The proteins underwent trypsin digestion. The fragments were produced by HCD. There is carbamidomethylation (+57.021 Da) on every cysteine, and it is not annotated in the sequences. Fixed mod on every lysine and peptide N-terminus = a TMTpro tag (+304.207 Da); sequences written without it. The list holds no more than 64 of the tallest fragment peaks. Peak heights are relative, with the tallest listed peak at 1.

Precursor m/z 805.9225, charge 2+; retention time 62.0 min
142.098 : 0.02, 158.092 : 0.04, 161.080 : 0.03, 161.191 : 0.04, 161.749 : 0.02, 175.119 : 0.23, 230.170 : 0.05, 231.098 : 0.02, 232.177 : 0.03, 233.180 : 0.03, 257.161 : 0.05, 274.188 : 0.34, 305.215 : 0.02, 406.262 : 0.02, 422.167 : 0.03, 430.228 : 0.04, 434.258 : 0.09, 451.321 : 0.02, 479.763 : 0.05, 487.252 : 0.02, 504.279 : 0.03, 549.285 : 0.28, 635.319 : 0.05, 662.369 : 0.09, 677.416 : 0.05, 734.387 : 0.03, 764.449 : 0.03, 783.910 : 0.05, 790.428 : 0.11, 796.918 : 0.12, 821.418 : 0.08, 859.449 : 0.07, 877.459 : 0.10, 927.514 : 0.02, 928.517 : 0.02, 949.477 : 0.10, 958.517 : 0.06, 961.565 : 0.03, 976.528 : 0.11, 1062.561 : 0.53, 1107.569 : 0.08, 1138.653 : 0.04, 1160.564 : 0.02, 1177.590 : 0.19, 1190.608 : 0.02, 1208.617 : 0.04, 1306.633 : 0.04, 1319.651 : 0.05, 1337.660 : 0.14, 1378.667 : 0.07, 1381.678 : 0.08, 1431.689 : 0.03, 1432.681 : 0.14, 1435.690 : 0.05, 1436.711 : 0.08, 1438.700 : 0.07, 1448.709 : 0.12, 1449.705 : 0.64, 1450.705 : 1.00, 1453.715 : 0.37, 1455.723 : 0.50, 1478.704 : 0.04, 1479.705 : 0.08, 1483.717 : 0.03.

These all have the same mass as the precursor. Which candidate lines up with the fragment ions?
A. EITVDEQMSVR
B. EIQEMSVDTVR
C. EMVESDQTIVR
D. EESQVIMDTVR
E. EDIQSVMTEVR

E, peptide EDIQSVMTEVR.

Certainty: 99%
Labelled peaks:
ion	m/z
y1-NH3	158.092
y1	175.119
int TE	231.098
y2-NH3	257.161
y2	274.188
intact tag	305.215
a1	406.262
b1	434.258
y4-NH3	487.252
y4	504.279
b2	549.285
y5	635.319
b3	662.369
y6	734.387
b4	790.428
precursor-H2O++	796.918
y7	821.418
b5-H2O	859.449
b5	877.459
y8	949.477
b6-H2O	958.517
b6	976.528
y9	1062.561
b7	1107.569
y10-NH3	1160.564
y10	1177.590
b8-H2O	1190.608
b8	1208.617
b9-H2O	1319.651
b9	1337.660